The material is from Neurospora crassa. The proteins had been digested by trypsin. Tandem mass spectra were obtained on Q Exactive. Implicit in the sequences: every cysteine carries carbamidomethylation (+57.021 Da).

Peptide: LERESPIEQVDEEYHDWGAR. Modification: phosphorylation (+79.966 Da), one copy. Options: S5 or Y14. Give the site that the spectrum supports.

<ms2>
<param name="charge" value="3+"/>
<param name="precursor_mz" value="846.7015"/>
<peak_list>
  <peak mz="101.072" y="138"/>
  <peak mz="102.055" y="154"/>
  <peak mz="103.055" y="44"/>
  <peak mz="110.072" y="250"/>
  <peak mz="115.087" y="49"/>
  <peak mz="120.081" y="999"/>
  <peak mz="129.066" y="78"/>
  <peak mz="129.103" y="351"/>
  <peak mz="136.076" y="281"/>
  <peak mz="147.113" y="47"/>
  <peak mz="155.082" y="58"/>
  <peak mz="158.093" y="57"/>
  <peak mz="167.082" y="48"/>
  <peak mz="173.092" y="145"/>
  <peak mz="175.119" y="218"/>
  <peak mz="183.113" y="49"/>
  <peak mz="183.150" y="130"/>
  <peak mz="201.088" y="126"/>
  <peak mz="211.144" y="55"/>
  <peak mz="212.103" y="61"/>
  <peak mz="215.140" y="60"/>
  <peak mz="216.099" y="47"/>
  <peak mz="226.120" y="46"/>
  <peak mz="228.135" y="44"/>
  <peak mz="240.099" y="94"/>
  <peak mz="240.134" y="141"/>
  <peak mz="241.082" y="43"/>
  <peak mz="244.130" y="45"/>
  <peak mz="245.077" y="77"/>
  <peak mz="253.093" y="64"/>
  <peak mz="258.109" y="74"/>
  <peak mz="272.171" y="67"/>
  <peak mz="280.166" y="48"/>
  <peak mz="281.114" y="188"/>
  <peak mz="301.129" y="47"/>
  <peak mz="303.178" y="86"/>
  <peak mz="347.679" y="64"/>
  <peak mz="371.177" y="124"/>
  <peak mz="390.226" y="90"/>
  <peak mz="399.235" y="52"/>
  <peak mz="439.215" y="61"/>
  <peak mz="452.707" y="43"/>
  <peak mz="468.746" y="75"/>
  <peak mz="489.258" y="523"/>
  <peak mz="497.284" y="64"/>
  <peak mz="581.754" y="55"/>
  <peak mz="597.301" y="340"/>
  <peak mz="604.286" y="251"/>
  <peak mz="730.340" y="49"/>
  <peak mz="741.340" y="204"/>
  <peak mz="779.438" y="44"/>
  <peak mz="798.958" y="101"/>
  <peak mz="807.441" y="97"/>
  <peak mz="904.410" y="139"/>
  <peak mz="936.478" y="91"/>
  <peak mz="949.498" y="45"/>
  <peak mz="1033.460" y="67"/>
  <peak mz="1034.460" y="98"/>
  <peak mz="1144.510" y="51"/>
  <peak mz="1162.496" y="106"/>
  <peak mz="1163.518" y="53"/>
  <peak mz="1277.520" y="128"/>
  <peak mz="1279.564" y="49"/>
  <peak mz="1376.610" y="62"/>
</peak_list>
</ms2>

What is seen for y7 at 904.410, b8 at 1034.460 and y10 at 1277.520 fits S5 and does not fit Y14. The modification sits at S5, so the peptide is LERES[Phospho]PIEQVDEEYHDWGAR.

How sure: firm, 99%
Explained peaks: 489.258 is y4, 597.301 is b5-H3PO4, 136.076 is imm Y, 604.286 is y5, 110.072 is imm H, 175.119 is y1, 741.340 is y6, 102.055 is imm E, 904.410 is y7, 101.072 is imm Q, 183.150 is internal-PI-CO, 1277.520 is y10, 371.177 is y6^2, 1034.460 is b8, 807.441 is b7-H3PO4, 240.099 is internal-EQ-H2O, 936.478 is b8-H3PO4, 303.178 is y3, 129.066 is internal-GA, 245.077 is internal-DE, 468.746 is b8-H3PO4^2, 258.109 is internal-EQ, 1033.460 is y8, 347.679 is b6-H3PO4^2, 253.093 is internal-HD, 1376.610 is b11, 215.140 is a2, 158.093 is y1-NH3, 581.754 is b9^2, 211.144 is internal-PI, 399.235 is b3, 1144.510 is b9-H2O, 301.129 is internal-YH, 228.135 is internal-QV, 452.707 is y7^2